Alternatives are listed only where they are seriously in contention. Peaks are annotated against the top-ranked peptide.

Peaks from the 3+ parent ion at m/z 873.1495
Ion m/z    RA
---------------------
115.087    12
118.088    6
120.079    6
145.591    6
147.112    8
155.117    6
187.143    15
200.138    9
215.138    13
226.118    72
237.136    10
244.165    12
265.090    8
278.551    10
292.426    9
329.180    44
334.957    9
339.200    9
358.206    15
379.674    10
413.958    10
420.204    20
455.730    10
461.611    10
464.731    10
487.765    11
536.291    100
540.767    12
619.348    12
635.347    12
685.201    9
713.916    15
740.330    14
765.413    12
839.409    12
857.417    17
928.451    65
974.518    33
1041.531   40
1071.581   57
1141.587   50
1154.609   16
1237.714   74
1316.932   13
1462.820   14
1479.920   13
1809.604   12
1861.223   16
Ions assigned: 1237.714 = y11, 928.451 = b9, 1041.531 = b10, 420.204 = b8-18(2+), 857.417 = b8, 1154.609 = b11, 358.206 = y3, 740.330 = b7-18, 1462.820 = y13, 244.165 = y2, 839.409 = b8-18, 464.731 = b9(2+), 379.674 = b7(2+), 237.136 = b2, 455.730 = b9-18(2+), 339.200 = internal-LPQ, 147.112 = y1
Top hit: VHTSTMTVAILPQPTEINLVINPK with an M+1 precursor 0.90
Modified residues: none | Chemical formula: C117H198N30O35S | Explained intensity: 36% | From protein: Peptide chain release factor 1-like, mitochondrial (MTRF1L, Q9UGC7) | Species: Homo sapiens | Precursor neutral mass: 2616.427 Da (M+1 peak)

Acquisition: This sample is of Homo sapiens origin. Proteolytic enzyme: trypsin. These are HCD spectra.